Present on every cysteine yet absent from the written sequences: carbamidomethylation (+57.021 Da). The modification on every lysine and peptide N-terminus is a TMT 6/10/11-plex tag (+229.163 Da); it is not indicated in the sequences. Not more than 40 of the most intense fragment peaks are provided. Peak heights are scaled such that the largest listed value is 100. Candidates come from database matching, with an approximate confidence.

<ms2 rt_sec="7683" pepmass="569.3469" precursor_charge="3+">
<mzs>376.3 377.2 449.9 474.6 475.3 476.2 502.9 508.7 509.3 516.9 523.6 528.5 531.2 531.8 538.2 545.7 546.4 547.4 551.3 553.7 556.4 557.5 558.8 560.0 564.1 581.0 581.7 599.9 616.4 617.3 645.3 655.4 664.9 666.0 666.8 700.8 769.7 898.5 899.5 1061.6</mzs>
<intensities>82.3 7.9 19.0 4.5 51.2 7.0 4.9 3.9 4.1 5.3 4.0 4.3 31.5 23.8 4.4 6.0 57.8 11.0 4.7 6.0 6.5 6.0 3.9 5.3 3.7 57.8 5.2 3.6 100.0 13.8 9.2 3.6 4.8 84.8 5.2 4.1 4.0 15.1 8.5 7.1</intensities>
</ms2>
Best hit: AQLLNEYVAVK - 99%
Precursor error: +0.5 ppm
Explained intensity: 80%
Bonds covered: 6 of 10
From protein: Activin receptor type-2A (ACVR2A, P27037)
Location: 209-219
Order taken from the database: A1-L4, N5-E6
Annotation: 616.4 is b9++ | 666.0 is b10++ | 376.3 is y1 | 546.4 is y3 | 581.0 is b8++ | 475.3 is y2 | 531.2 is b7++ | 449.9 is b6++ | 898.5 is b6 | 547.4 is y3 isotope | 645.3 is y4 | 899.5 is b6 isotope | 377.2 is y1 isotope | 1061.6 is b7 | 476.2 is y2 isotope | 528.5 is y3-H2O | 655.4 is b4

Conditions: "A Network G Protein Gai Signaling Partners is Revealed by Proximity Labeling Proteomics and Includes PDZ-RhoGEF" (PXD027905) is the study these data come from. The analysed material came from Homo sapiens. The study used BioID2 proximity labeling in intact cells to find proteins that selectively interact with the GTP-bound (active) form of Gαi1. Biotinylated proteins from cells expressing BioID2-tagged Gαi1 constructs, including a constitutively active mutant, were compared by TMT 10-plex quantitative proteomics. All conditions are multiplexed in one pooled, fractionated sample. The peptides come from proteins digested with trypsin. Acquired on Orbitrap Fusion with CID. The fragment scans are low resolution (about ±0.5 m/z).